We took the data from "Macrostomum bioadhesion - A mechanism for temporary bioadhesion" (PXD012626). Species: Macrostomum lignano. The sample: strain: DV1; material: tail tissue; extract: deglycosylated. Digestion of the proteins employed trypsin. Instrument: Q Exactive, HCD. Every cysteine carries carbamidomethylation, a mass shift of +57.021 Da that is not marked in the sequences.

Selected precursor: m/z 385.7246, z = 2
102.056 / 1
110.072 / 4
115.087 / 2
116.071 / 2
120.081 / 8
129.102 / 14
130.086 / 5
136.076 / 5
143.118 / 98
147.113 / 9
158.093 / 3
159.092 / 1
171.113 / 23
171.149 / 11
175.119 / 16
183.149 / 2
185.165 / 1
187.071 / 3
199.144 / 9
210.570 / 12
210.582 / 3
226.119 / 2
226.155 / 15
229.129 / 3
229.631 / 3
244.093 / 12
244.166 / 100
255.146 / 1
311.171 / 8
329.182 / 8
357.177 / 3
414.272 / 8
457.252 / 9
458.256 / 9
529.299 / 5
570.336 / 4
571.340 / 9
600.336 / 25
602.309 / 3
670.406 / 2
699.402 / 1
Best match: AVADGIPK
Reliability: 0.99
Not ruled out: none close
Mods: none; Chemical formula: C34H59N9O11; Calculated monoisotopic mass: 769.4334 Da; Explained intensity: 71%; Bonds covered: 6 of 7; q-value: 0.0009; Precursor neutral mass: 769.435 Da; Order not shown by the fragments: G5-I6
Fragment ions: y1-H2O = 129.102, y1-NH3 = 130.086, a2 = 143.118, y1 = 147.113, b2 = 171.113, internal AD = 187.071, y2-H2O = 226.155, internal ADG = 244.093, y2 = 244.166, a4 = 329.182, b4 = 357.177, y4 = 414.272, y5 = 529.299, y6 = 600.336, y7 = 699.402